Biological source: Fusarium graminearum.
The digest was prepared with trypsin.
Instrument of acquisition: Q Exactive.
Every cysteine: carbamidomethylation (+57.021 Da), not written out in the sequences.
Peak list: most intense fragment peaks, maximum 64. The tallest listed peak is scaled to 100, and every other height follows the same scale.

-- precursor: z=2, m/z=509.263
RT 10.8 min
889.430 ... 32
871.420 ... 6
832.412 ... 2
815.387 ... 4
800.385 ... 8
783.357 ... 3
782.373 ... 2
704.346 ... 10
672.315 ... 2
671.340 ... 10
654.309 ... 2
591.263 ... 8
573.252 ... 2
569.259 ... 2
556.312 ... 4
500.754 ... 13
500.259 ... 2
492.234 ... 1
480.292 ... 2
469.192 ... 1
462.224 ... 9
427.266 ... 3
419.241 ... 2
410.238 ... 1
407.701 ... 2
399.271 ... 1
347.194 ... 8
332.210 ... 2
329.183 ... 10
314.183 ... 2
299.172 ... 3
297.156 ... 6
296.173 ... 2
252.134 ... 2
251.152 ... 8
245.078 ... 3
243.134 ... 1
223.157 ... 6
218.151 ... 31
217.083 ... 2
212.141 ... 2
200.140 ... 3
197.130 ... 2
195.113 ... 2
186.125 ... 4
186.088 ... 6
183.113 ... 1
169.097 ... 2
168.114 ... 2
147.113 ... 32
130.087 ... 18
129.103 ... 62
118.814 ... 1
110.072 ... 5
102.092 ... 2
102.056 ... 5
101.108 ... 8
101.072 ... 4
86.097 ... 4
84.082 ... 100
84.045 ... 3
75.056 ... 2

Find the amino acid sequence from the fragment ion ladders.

The 2+ precursor ion, m/z 509.263, has neutral mass 1016.511 Da.

The y ladder begins at 19.018 (water plus a proton) and is read from the C-terminus:
y1 147.113: +128.095 = K
y2 218.151: +71.038 = A
y3 347.194: +129.043 = E
y4 462.224: +115.030 = D
y5 591.263: +129.039 = E
y6 704.346: +113.083 = L/I
y7 832.412: +128.066 = Q
y8 889.430: +57.018 = G
From the last y ion to the whole peptide (MH+): 128.09 = K

b series, N-terminal residue first, counted from a proton (1.007):
b2 186.125: +185.118 = a gap that fits G + K (order open)
b3 314.183: +128.058 = Q
b4 427.266: +113.083 = L/I
b5 556.312: +129.046 = E
b6 671.340: +115.028 = D
b7 800.385: +129.045 = E
b8 871.420: +71.035 = A
Step from the final b ion to the whole peptide (MH+ - H2O): 128.09 = K

The peptide in the match is KGQLEDEAK, at 1016.514 Da by calculation. These steps cannot tell L from I.

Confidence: 99%
Peak assignments: 84.045 [imm(E-H2O)], 84.082 [imm(K-NH3)], 86.097 [imm(L/I)], 101.072 [imm(Q)], 101.108 [a(1)], 102.056 [imm(E)], 129.103 [y(1)-H2O], 130.087 [y(1)-NH3], 147.113 [y(1)], 168.114 [b(2)-H2O], 169.097 [b(2)-NH3], 186.088 [GQ internal], 186.125 [b(2)], 200.140 [y(2)-H2O], 217.083 [ED-CO internal], 218.151 [y(2)], 243.134 [LE internal], 245.078 [ED internal], 296.173 [b(3)-H2O], 297.156 [b(3)-NH3], 299.172 [GQL internal], 314.183 [b(3)], 329.183 [y(3)-H2O], 347.194 [y(3)], 399.271 [a(4)], 407.701 [y(7)-H2O++], 410.238 [b(4)-NH3], 427.266 [b(4)], 462.224 [y(4)], 500.259 [precursor-H2O++], 500.754 [precursor-NH3++], 556.312 [b(5)], 573.252 [y(5)-H2O], 591.263 [y(5)], 654.309 [b(6)-NH3], 671.340 [b(6)], 704.346 [y(6)], 782.373 [b(7)-H2O], 783.357 [b(7)-NH3], 800.385 [b(7)], 815.387 [y(7)-NH3], 832.412 [y(7)], 871.420 [b(8)], 889.430 [y(8)]